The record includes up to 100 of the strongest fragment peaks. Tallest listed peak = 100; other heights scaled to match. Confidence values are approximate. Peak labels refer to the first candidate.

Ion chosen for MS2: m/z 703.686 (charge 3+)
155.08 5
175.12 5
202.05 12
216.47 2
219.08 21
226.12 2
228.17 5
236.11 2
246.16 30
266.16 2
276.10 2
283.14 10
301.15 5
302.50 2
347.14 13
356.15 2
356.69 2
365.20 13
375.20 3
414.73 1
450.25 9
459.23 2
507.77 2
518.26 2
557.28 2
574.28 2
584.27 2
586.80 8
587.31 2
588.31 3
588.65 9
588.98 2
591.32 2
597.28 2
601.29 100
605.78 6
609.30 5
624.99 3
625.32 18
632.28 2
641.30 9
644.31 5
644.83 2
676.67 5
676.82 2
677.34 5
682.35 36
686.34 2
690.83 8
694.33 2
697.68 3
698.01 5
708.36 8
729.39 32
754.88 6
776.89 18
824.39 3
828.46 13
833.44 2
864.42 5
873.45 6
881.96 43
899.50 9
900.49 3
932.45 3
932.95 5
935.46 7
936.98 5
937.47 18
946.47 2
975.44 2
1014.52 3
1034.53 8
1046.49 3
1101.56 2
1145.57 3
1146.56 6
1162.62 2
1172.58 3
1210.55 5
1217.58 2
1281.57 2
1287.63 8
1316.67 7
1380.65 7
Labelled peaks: 155.08 -> b2-CH4SO; 175.12 -> y1; 219.08 -> b2; 226.12 -> internal QP; 228.17 -> internal VK; 246.16 -> y2; 266.16 -> internal HK; 276.10 -> internal M(ox)Q; 283.14 -> b3-CH4SO; 301.15 -> y5 2+; 347.14 -> b3; 356.15 -> internal PEE; 356.69 -> y6-NH3 2+; 365.20 -> y6 2+; 375.20 -> y3; 414.73 -> y7 2+; 450.25 -> y8 2+; 507.77 -> y9 2+; 557.28 -> b5; 584.27 -> y5-NH3; 586.80 -> y11 2+; 588.31 -> y16 3+; 591.32 -> internal PIHKD; 597.28 -> b11-NH3 2+; 601.29 -> y5; 605.78 -> b11 2+; 641.30 -> b12 2+; 644.31 -> y12 2+; 682.35 -> parent-CH4SO 3+; 690.83 -> b13 2+; 694.33 -> b6; 697.68 -> parent-H2O 3+; 698.01 -> parent-NH3 3+; 708.36 -> y13 2+; 729.39 -> y6; 754.88 -> b14 2+; 776.89 -> y14 2+; 828.46 -> y7; 833.44 -> y15 2+; 873.45 -> y16-NH3 2+; 881.96 -> y16 2+; 899.50 -> y8; 932.45 -> b17 2+; 932.95 -> b17 2+ iso1; 936.98 -> y17-H2O 2+; 937.47 -> b8; 1014.52 -> y9; 1101.56 -> y10; 1146.56 -> b11-CH4SO; 1172.58 -> y11; 1210.55 -> b11; 1281.57 -> b12; 1287.63 -> y12; 1380.65 -> b13
Peptide matches:
  AM(ox)QPIHKDASDAVKPEEAR | 99%
Elemental formula: C88H145N27O31S
Theoretical neutral mass: 2108.0321 Da
Intensity explained: 81%
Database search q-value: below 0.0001
Source protein: Apolipophorins (100120378, A0A7M7G5E8)
Taxon: Nasonia vitripennis
Neutral mass: 2108.036 Da
Residues whose order the peaks leave open: A1-M2, P15-E16

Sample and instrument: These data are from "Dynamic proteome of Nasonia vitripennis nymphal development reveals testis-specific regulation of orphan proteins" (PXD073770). Species of origin: Nasonia vitripennis. Proteins were proteolysed with trypsin. What were the spectra measured on? Q Exactive HF.